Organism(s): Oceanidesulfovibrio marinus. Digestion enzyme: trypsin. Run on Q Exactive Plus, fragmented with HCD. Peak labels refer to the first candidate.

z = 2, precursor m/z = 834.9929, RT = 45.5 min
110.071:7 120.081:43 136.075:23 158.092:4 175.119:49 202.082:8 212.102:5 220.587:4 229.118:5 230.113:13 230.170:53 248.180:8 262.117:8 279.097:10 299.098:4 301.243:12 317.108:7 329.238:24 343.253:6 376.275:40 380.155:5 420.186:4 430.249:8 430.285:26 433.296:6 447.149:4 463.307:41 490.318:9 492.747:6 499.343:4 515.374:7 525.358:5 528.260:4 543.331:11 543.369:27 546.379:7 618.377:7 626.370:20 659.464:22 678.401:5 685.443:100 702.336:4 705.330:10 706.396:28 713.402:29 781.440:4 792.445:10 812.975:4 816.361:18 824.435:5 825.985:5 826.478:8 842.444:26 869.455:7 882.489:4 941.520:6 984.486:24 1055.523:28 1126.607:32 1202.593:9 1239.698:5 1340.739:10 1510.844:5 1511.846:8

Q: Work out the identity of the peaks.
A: 376.275 (y1+ +K[TMT6plex]), 490.318 (y2+ +N), 618.377 (y3+ +Q), 781.440 (y4+ +Y), 882.489 (y5+ +T), 1126.607 (y7+ +PF), 1239.698 (y8+ +L), 1340.739 (y9+ +T), 329.238 (b1+ +[TMT6plex]-V), 430.285 (b2+ +T), 543.369 (b3+ +L), 525.358 (b3-H2O+), 301.243 (a1+), 515.374 (a3+), 825.985 (p-H2O++), 826.478 (p-NH3++), 120.081 (imm(F)), 136.075 (imm(Y)), 230.170 (whole tag)

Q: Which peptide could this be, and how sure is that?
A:
1. [TMT6plex]-VTLPFTYQNK[TMT6plex] | 0.99